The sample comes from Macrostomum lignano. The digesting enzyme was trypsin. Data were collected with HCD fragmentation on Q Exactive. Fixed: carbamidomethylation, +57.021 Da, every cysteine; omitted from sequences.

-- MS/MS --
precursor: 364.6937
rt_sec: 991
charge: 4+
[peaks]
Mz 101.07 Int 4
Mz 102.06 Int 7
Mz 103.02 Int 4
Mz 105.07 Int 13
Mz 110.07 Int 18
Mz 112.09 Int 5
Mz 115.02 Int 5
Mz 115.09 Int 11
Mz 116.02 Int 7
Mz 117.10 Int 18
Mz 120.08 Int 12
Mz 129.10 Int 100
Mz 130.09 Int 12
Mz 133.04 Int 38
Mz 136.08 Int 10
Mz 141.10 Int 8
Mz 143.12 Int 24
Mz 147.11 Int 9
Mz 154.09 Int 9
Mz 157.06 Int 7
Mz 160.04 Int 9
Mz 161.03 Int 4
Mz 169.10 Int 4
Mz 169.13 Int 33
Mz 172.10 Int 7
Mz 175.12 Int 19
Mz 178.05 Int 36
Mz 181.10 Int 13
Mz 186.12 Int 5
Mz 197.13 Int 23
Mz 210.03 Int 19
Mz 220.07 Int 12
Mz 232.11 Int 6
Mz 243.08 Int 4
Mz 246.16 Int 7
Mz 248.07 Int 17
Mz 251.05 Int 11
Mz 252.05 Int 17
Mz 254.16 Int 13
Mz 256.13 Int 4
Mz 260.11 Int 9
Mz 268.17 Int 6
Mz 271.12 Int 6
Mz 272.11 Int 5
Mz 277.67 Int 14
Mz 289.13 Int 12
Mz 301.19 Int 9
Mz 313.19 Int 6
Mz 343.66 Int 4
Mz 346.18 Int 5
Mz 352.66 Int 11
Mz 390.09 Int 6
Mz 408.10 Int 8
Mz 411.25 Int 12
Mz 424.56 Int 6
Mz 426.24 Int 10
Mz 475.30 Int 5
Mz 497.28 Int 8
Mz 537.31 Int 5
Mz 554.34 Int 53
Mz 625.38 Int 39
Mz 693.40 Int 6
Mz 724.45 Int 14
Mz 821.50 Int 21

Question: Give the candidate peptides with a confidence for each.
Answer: VCSCKPVAPRPGK [confident, 99%]

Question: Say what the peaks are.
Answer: 112.09: immonium R-17; 129.10: y(1)-18; 130.09: y(1)-17; 133.04: immonium C(cam); 147.11: y(1); 186.12: y(2)-18; 232.11: a(2); 260.11: b(2); 268.17: internal-PVA; 277.67: y(5)^2; 301.19: y(3); 313.19: y(6)^2; 390.09: internal-CSC-18; 408.10: internal-CSC; 411.25: y(8)^2; 475.30: y(9)^2; 537.31: y(5)-17; 554.34: y(5); 625.38: y(6); 724.45: y(7); 821.50: y(8)

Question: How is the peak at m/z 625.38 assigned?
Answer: Peak m/z 625.38 -> y(6): the last 6 residues (APRPGK), charge 1+.